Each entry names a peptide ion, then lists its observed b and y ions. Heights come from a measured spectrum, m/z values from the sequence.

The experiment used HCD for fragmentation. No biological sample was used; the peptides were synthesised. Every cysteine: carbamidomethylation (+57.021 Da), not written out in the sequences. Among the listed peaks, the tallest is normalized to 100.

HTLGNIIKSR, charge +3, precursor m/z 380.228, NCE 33
175.119 <55.9> = y1, 239.114 <25.0> = b2, 252.169 <3.0> = y4^2, 262.151 <32.4> = y2, 352.198 <5.7> = b3, 390.246 <100.0> = y3, 394.243 <5.3> = y7^2, 409.219 <10.4> = b4, 503.330 <59.3> = y4, 523.262 <54.5> = b5
616.414 <7.3> = y5, 636.346 <16.4> = b6, 730.457 <5.3> = y6, 787.478 <25.0> = y7

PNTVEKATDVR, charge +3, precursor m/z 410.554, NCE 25
175.119 <4.3> = y1, 212.103 <21.3> = b2, 245.635 <0.7> = y4^2, 274.187 <100.0> = y2, 281.153 <3.1> = y5^2, 313.151 <11.1> = b3, 345.201 <5.8> = y6^2, 370.701 <6.4> = b7^2, 389.214 <11.9> = y3, 409.722 <4.7> = y7^2
412.219 <7.8> = b4, 421.224 <0.8> = b8^2, 459.256 <8.4> = y8^2, 478.738 <25.2> = b9^2, 490.262 <26.8> = y4, 509.780 <29.9> = y9^2, 541.262 <9.5> = b5, 561.299 <38.9> = y5, 566.801 <50.0> = y10^2, 669.357 <3.1> = b6
689.394 <8.2> = y6, 818.437 <11.1> = y7, 917.505 <2.0> = y8

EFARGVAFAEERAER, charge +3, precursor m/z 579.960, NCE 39
175.119 <83.3> = y1, 266.154 <34.3> = y4^2, 277.118 <14.5> = b2, 304.162 <8.6> = y2, 330.675 <100.0> = y5^2, 330.677 <100.0> = b6^2, 348.155 <5.0> = b3, 366.195 <1.0> = b7^2, 375.199 <38.6> = y3, 395.196 <4.2> = y6^2
430.715 <7.3> = y7^2, 504.249 <26.1> = y8^2, 504.257 <26.1> = b4, 531.300 <7.1> = y4, 539.767 <30.1> = y9^2, 539.769 <30.1> = b10^2, 561.278 <7.1> = b5, 589.302 <10.6> = y10^2, 617.812 <63.9> = y11^2, 660.342 <16.5> = y5
660.346 <16.5> = b6, 682.341 <7.3> = b12^2, 717.860 <4.1> = b13^2, 731.381 <48.4> = y13^2, 731.383 <48.4> = b7, 782.381 <9.8> = b14^2, 789.385 <2.0> = y6, 860.422 <8.3> = y7, 878.452 <16.1> = b8, 949.489 <11.0> = b9
1007.490 <1.8> = y8, 1078.528 <17.5> = y9, 1078.532 <17.5> = b10, 1207.574 <2.0> = b11